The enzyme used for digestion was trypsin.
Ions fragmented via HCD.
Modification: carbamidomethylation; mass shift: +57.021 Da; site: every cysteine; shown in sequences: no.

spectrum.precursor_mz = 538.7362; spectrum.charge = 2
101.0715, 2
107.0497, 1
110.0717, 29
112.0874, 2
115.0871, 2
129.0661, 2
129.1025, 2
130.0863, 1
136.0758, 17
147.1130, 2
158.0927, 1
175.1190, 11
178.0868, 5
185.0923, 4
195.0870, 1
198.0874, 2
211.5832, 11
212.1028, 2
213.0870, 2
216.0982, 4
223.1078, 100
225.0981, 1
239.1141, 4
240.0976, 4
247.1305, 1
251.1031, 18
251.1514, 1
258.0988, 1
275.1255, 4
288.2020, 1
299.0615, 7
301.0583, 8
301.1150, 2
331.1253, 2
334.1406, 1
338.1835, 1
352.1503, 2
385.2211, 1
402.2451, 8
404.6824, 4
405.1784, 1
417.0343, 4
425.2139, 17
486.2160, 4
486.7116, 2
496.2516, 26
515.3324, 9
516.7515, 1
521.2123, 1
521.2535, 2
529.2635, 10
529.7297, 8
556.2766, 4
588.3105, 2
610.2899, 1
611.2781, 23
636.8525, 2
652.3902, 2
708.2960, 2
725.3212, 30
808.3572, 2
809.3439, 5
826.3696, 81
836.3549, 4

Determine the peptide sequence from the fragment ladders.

The precursor's neutral mass is 1075.458 Da, given m/z 538.7362 and charge 2+.

y ions, from the C-terminus, starting at water plus a proton (19.018):
y1 175.1190: +156.1012 = R
y2 338.1835: +163.0645 = Y
y3 425.2139: +87.0304 = S
y4 496.2516: +71.0377 = A
y5 611.2781: +115.0265 = D
y6 725.3212: +114.0431 = N
y7 826.3696: +101.0484 = T
Last y ion to MH+: 250.10 = a gap consistent with S + Y

b ions read from the N-terminal end; the starting point is a proton (1.007):
b2 251.1031: +250.0958 = a gap consistent with S + Y
b3 352.1503: +101.0472 = T

From these steps alone: {250.0958}TNDASYR.

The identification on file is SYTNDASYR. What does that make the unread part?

The gap of 250.0958 is SY, calculated 250.095.
Calculated mass 1075.457 Da; observed 1075.458 Da.

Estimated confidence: near certain
Peaks accounted for: 223.1078 a2, 826.3696 y7, 725.3212 y6, 496.2516 y4, 611.2781 y5, 251.1031 b2, 136.0758 imm Y, 425.2139 y3, 175.1190 y1, 529.7297 parent-H2O^2, 809.3439 y7-NH3, 486.2160 y8-H2O^2, 216.0982 TN internal, 404.6824 y7-H2O^2, 708.2960 y6-NH3, 112.0874 imm R-NH3, 352.1503 b3, 331.1253 TND internal, 486.7116 y8-NH3^2, 198.0874 TN-H2O internal, 301.1150 NDA internal, 808.3572 y7-H2O, 334.1406 b3-H2O, 338.1835 y2, 158.0927 y1-NH3, 405.1784 y7-NH3^2